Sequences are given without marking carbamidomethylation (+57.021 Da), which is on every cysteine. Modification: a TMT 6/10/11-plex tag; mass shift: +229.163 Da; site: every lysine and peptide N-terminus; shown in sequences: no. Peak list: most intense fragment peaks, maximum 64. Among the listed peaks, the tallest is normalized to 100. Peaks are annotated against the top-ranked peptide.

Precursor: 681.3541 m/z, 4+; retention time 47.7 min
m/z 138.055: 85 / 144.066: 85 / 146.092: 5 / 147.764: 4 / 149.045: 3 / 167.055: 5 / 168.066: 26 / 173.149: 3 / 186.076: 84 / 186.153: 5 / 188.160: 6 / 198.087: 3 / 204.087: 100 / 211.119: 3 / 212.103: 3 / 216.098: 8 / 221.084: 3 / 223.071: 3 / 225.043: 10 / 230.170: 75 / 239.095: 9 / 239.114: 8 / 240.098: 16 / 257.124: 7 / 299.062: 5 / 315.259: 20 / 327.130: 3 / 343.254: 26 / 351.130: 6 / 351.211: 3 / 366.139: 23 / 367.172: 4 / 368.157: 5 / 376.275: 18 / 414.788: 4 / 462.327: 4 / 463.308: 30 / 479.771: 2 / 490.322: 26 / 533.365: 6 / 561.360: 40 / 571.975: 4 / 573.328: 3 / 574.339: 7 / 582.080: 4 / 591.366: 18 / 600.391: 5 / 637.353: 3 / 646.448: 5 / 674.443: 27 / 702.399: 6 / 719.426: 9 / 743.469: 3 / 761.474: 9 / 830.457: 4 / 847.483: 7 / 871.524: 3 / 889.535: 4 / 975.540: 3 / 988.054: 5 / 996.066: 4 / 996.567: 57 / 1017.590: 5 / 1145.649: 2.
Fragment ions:
| m/z | ion |
|---|---|
| 138.055 | HexNAc fragment oxonium |
| 144.066 | HexNAc fragment oxonium |
| 168.066 | HexNAc-2H2O oxonium |
| 186.076 | HexNAc-H2O oxonium |
| 198.087 | int(SQ-H2O) |
| 204.087 | HexNAc oxonium |
| 216.098 | int(SQ) |
| 230.170 | intact tag |
| 257.124 | int(QQ) |
| 315.259 | a1 |
| 343.254 | b1 |
| 351.211 | y4-H2O++ |
| 366.139 | HexHexNAc oxonium |
| 376.275 | y1 |
| 462.327 | a2 |
| 463.308 | y2 |
| 490.322 | b2 |
| 533.365 | a3 |
| 561.360 | b3 |
| 574.339 | y3-NH3 |
| 591.366 | y3 |
| 646.448 | a4 |
| 674.443 | b4 |
| 702.399 | y4-NH3 |
| 719.426 | y4 |
| 743.469 | b5-H2O |
| 761.474 | b5 |
| 830.457 | y5-NH3 |
| 847.483 | y5 |
| 871.524 | b6-H2O |
| 889.535 | b6 |
| 975.540 | y6 |
| 996.567 | Y0++ |
| 1017.590 | b7 |
| 1145.649 | b8 |
Shortlist:
#1 IFAISQQQQQQSK with O-linked sugar of composition HexNAc2Hex2 (+730.264 Da); the site is not settled	0.90

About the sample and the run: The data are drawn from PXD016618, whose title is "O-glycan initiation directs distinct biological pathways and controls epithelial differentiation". Sample from Homo sapiens. Recorded for this sample: run type: fraction series; strain: HaCaT; material: keratinocyte cell line; extract: Jacalin lectin enriched desialylated O-glycopeptides; method: TMT10plex, Orbitrap Fusion, HCD/ETD; mixed conditions: wild type, GALNT1 knockout, GALNT2 knockout, GALNT3 knockout (three clones each); fraction: high pH fraction 7. Proteolysis was carried out with trypsin.